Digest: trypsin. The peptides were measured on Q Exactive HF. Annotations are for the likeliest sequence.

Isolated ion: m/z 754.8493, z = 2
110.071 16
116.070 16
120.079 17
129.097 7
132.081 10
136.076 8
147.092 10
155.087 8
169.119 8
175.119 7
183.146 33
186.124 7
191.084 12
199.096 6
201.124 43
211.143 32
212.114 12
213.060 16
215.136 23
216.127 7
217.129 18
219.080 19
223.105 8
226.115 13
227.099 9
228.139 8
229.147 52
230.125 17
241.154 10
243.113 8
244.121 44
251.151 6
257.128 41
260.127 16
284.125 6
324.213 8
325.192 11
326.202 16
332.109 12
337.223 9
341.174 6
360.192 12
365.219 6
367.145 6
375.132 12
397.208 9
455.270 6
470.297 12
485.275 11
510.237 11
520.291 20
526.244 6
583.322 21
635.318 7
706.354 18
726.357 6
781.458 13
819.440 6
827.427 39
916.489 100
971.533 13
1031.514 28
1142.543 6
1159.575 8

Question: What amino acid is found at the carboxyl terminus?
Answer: Arginine [R].

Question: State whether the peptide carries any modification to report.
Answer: No, none.

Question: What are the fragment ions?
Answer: 175.12 [y1] | 191.08 [a2] | 219.08 [b2] | 332.11 [b3-18] | 375.13 [int. MQD] | 397.21 [int. DPIA] | 520.29 [y4] | 635.32 [y5] | 706.35 [y6] | 819.44 [y7] | 916.49 [y8] | 1031.51 [y9] | 1142.54 [y10-17] | 1159.58 [y10]

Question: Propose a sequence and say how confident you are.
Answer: MSMQDPIADMLTR [0.99]

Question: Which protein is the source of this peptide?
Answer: Small ribosomal subunit protein uS8 (rpsH, P0A7W9, Escherichia coli), residues 1 to 13.

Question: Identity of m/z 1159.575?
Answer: Ion y10 is the peak at m/z 1159.575: the last 10 residues (QDPIADMLTR), charge 1+.

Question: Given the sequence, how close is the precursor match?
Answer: Referenced to the computed m/z of 754.8489, the error is +0.5 ppm.